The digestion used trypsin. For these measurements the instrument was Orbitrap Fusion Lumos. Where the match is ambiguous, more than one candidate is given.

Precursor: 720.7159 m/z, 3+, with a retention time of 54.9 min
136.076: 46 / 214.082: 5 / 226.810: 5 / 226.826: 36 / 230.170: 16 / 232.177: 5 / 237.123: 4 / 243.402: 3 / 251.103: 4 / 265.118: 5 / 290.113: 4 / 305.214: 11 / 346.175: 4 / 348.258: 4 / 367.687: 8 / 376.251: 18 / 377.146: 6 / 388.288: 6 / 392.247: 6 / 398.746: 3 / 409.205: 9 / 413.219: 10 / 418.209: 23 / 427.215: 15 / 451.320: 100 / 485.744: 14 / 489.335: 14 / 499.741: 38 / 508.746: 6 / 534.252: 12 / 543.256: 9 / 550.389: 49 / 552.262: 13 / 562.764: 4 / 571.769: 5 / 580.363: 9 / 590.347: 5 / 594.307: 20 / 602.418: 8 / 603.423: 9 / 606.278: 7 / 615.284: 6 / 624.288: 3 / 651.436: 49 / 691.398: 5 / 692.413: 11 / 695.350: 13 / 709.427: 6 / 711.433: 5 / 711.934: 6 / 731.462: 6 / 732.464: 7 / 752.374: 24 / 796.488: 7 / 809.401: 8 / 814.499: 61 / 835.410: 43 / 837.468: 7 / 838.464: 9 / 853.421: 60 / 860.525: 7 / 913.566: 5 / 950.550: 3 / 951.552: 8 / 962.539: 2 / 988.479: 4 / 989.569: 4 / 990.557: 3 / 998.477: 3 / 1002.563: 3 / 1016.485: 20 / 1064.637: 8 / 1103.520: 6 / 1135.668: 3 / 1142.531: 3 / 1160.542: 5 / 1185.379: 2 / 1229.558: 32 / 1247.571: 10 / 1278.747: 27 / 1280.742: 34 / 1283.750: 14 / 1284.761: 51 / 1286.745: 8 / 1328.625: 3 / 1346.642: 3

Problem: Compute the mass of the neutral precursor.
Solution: A neutral mass of 2159.126 Da follows from (m/z − 1.00728) × 3.

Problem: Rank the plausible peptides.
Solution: [+304.2071]-SSDTGTYSGSVYTVK[+304.2071]
Estimated probability: 99%

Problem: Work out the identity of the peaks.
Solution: [(451.320, "y(1)"), (550.389, "y(2)"), (651.436, "y(3)"), (814.499, "y(4)"), (913.566, "y(5)"), (392.247, "b(1)"), (594.307, "b(3)"), (695.350, "b(4)"), (752.374, "b(5)"), (853.421, "b(6)"), (1016.485, "b(7)"), (1103.520, "b(8)"), (1160.542, "b(9)"), (1247.571, "b(10)"), (1346.642, "b(11)"), (796.488, "y(4)-H2O"), (398.746, "y(4)-H2O++"), (835.410, "b(6)-H2O"), (998.477, "b(7)-H2O"), (1142.531, "b(9)-H2O"), (1229.558, "b(10)-H2O"), (1328.625, "b(11)-H2O"), (237.123, "TY-CO internal"), (251.103, "YS internal"), (265.118, "TY internal"), (136.076, "immonium Y"), (305.214, "tag ion")]

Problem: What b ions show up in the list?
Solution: b1, b3, b4, b5, b6, b7, b8, b9, b10 and b11.

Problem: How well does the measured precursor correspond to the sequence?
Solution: The m/z calculates to 720.7154, so the error is +0.7 ppm.

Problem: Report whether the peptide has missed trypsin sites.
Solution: None.

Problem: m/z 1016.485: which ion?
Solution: The identity of the m/z 1016.485 peak is b(7): the first 7 residues (SSDTGTY), charge 1+.